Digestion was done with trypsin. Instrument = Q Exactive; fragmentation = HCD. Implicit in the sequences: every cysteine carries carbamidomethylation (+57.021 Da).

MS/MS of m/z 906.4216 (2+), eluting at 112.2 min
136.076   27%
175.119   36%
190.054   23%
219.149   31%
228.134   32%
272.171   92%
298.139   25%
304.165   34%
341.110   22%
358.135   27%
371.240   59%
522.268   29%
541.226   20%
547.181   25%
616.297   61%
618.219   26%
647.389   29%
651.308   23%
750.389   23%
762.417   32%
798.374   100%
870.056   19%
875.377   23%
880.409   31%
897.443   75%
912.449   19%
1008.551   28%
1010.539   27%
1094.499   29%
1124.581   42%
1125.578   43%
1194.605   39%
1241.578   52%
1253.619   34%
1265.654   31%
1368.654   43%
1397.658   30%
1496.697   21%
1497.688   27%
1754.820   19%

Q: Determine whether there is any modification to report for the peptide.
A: Modifications to report: none.

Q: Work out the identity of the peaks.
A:
ion	m/z
y1	175.119
b3-H2O	298.139
y4	522.268
b5-H2O	541.226
y5	651.308
y6	798.374
y7-NH3	880.409
y7	897.443
y8	1010.539
y9	1124.581
y9 iso1	1125.578
y10	1253.619
y11	1368.654
y12	1496.697
y12 iso1	1497.688

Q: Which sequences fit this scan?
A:
1) ESVQDENLVFEEFAR (90%)

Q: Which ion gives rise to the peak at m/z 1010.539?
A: For m/z 1010.539, the assignment is y8: the last 8 residues (LVFEEFAR), charge 1+.

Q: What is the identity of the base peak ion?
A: Peak m/z 798.374 -> y6: the last 6 residues (FEEFAR), charge 1+.

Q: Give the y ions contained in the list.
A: y1, y4, y5, y6, y7, y8, y9, y10, y11 and y12.